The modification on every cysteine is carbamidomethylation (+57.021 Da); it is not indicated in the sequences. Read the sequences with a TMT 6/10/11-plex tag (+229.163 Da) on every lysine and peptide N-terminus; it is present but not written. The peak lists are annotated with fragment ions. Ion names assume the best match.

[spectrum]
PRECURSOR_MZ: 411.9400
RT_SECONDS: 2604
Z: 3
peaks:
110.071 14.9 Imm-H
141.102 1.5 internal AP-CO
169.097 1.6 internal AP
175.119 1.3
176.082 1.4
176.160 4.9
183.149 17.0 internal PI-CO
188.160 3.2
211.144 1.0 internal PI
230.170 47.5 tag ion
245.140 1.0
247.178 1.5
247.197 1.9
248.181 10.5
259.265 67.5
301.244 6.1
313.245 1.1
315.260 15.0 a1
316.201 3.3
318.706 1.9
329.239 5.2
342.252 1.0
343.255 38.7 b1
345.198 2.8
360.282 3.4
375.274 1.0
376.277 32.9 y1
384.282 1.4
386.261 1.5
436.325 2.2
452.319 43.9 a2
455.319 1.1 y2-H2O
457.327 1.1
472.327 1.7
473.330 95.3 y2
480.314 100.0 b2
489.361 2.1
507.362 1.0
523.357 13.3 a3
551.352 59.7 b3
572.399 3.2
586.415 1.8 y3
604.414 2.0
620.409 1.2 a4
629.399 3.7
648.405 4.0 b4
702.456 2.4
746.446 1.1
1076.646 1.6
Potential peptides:
1. LHAPIPK | very high, 99%
Mods: only the fixed ones | Elemental formula: C53[13C]8H102N12[15N]2O12 | Error: -2.3 ppm | Intensity explained: 77% | Cleavages seen: 6 of 6 | Source protein: Oxaloacetate tautomerase YisK (yisK, O06724) | Position in protein: 83-89 | Neutral mass: 1232.798 Da | Order taken from the database: none

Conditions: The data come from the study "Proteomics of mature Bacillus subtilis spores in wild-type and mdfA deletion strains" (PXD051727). The sample was prepared from Bacillus subtilis PY79. Protease used: trypsin. Data acquired on Orbitrap Fusion.